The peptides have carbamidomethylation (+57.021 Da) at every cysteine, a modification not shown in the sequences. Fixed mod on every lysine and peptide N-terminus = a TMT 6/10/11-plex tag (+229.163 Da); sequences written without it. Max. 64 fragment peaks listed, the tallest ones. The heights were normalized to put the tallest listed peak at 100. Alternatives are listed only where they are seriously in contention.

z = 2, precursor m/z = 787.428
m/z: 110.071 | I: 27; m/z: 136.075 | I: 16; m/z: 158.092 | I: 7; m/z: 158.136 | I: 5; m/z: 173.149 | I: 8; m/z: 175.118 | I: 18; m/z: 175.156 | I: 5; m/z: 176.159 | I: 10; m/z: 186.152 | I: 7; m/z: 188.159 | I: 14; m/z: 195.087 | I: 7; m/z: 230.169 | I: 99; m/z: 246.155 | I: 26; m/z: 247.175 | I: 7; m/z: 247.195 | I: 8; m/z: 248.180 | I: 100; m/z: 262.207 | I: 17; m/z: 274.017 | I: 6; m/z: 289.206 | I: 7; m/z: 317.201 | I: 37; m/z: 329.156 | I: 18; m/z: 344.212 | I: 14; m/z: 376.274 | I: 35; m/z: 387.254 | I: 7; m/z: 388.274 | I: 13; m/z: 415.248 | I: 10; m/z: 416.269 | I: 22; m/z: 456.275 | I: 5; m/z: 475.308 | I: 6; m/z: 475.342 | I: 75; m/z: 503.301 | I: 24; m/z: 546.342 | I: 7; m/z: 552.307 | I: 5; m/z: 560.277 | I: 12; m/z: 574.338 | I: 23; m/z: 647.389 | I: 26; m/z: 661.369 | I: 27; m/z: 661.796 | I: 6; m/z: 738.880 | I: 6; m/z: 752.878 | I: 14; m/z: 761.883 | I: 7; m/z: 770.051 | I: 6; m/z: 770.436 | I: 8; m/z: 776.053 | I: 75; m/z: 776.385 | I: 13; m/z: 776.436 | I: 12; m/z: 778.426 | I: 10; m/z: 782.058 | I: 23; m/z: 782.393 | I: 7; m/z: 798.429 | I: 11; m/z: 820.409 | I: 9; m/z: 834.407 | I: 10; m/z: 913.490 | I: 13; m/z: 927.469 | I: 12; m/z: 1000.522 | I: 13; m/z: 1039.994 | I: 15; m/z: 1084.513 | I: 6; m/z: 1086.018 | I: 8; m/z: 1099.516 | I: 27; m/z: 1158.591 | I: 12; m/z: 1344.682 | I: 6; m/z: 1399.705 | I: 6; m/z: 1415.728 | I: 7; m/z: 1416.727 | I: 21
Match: SVSASHEGDVK - confident, 99%
Chemical formula: C61[13C]8H114N16[15N]2O23 | Calculated mass: 1572.8513 Da | Intensity explained: 49% | Residues the ladder does not order: G8-D9
Fragment ions:
m/z: 110.071 | I: 27 <immonium H>; m/z: 136.075 | I: 16 <?>; m/z: 158.092 | I: 7 <?>; m/z: 158.136 | I: 5 <?>; m/z: 173.149 | I: 8 <?>; m/z: 175.118 | I: 18 <?>; m/z: 175.156 | I: 5 <?>; m/z: 176.159 | I: 10 <?>; m/z: 186.152 | I: 7 <?>; m/z: 188.159 | I: 14 <?>; m/z: 195.087 | I: 7 <?>; m/z: 230.169 | I: 99 <tag ion>; m/z: 246.155 | I: 26 <?>; m/z: 247.175 | I: 7 <?>; m/z: 247.195 | I: 8 <?>; m/z: 248.180 | I: 100 <?>; m/z: 262.207 | I: 17 <?>; m/z: 274.017 | I: 6 <?>; m/z: 289.206 | I: 7 <a1>; m/z: 317.201 | I: 37 <b1>; m/z: 329.156 | I: 18 <?>; m/z: 344.212 | I: 14 <?>; m/z: 376.274 | I: 35 <y1>; m/z: 387.254 | I: 7 <?>; m/z: 388.274 | I: 13 <a2>; m/z: 415.248 | I: 10 <?>; m/z: 416.269 | I: 22 <b2>; m/z: 456.275 | I: 5 <?>; m/z: 475.308 | I: 6 <a3>; m/z: 475.342 | I: 75 <y2>; m/z: 503.301 | I: 24 <b3>; m/z: 546.342 | I: 7 <a4>; m/z: 552.307 | I: 5 <?>; m/z: 560.277 | I: 12 <?>; m/z: 574.338 | I: 23 <b4>; m/z: 647.389 | I: 26 <y4>; m/z: 661.369 | I: 27 <b5>; m/z: 661.796 | I: 6 <?>; m/z: 738.880 | I: 6 <?>; m/z: 752.878 | I: 14 <?>; m/z: 761.883 | I: 7 <?>; m/z: 770.051 | I: 6 <?>; m/z: 770.436 | I: 8 <a6>; m/z: 776.053 | I: 75 <?>; m/z: 776.385 | I: 13 <?>; m/z: 776.436 | I: 12 <y5>; m/z: 778.426 | I: 10 <precursor-H2O^2>; m/z: 782.058 | I: 23 <?>; m/z: 782.393 | I: 7 <?>; m/z: 798.429 | I: 11 <b6>; m/z: 820.409 | I: 9 <?>; m/z: 834.407 | I: 10 <?>; m/z: 913.490 | I: 13 <y6>; m/z: 927.469 | I: 12 <b7>; m/z: 1000.522 | I: 13 <y7>; m/z: 1039.994 | I: 15 <?>; m/z: 1084.513 | I: 6 <?>; m/z: 1086.018 | I: 8 <?>; m/z: 1099.516 | I: 27 <b9>; m/z: 1158.591 | I: 12 <y9>; m/z: 1344.682 | I: 6 <?>; m/z: 1399.705 | I: 6 <?>; m/z: 1415.728 | I: 7 <?>; m/z: 1416.727 | I: 21 <?>

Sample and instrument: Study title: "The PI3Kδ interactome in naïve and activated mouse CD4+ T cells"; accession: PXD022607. The sample was prepared from Mus musculus. Sample details: material: CD4+ T cell blasts; extract: streptavidin affinity purification; mixed: p110δ-AviTag vs control pull-down, unstimulated vs TCR-stimulated. Proteins were subjected to digestion with trypsin. The measurements used Q Exactive Plus as the mass spectrometer and HCD for fragmentation.